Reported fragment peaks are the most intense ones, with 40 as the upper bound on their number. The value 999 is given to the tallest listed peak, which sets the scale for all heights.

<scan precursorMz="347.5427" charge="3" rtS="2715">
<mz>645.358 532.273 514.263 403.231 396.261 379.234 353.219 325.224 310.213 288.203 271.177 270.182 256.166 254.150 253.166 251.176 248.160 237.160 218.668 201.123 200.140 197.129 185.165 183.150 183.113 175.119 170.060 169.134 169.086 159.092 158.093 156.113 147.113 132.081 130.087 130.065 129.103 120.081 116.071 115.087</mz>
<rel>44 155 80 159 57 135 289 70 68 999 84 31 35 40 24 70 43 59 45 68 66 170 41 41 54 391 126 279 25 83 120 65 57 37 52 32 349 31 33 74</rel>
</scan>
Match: AKPVLEDLR
Match probability: 98%
Formula: C46H81N13O14
Matched intensity: 63%
Cleavages seen: 6 of 8
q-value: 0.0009
From protein: Apolipoprotein A-I (APOA1, P15497)
Labelled peaks: y(1)-NH3+ at 158.093 | int(PV-CO) at 169.134 | y(1)+ at 175.119 | b(2)-NH3+ at 183.113 | int(PV) at 197.129 | b(2)+ at 200.140 | y(2)-NH3+ at 271.177 | y(2)+ at 288.203 | int(PVL) at 310.213 | int(KPV) at 325.224 | b(4)-NH3+ at 379.234 | b(4)+ at 396.261 | y(3)+ at 403.231 | y(4)-H2O+ at 514.263 | y(4)+ at 532.273 | y(5)+ at 645.358

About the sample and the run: The analysed material came from Mus musculus. Recorded for this sample: strain: C57BL/6J; material: isolated lung alveolar type 2 cells; genotype: Sftpc I73T knock-in (I73T/CreERT). Enzymatic digestion was performed using trypsin. How were the spectra acquired? On Q Exactive HF, using HCD.